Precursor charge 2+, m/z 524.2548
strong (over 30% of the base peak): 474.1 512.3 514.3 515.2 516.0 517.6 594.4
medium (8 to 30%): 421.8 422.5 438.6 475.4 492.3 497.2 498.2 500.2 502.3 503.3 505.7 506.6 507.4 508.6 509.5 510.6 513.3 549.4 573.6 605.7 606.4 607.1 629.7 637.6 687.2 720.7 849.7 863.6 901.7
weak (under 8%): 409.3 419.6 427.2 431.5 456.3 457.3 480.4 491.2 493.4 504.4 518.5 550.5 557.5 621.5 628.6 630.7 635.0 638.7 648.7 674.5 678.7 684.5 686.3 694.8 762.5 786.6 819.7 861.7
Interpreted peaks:
492.3 → y4
605.7 → y5 +I
720.7 → y6 +D
849.7 → y7 +E
474.1 → y8++ +P
901.7 → b8
515.2 → parent-H2O++
ID: TPEDIDVMK
Est. probability: 98%
Could also be: none in contention
Formula: C44H74N10O17S | Error: -0.3 ppm | Intensity explained: 19% | Bonds covered: 6 of 8 | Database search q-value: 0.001 | Precursor neutral mass: 1046.495 Da | Residues whose order the peaks leave open: D6-M8

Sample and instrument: This one is from Selaginella moellendorffii. Sample conditions: run type: fraction series; material: green tissue; extract: native protein extract, size exclusion chromatography; fraction: SEC fraction 23. Protease: trypsin. Instrument: Orbitrap Fusion Lumos. Fragment masses are of low resolution, good to about 0.5 m/z.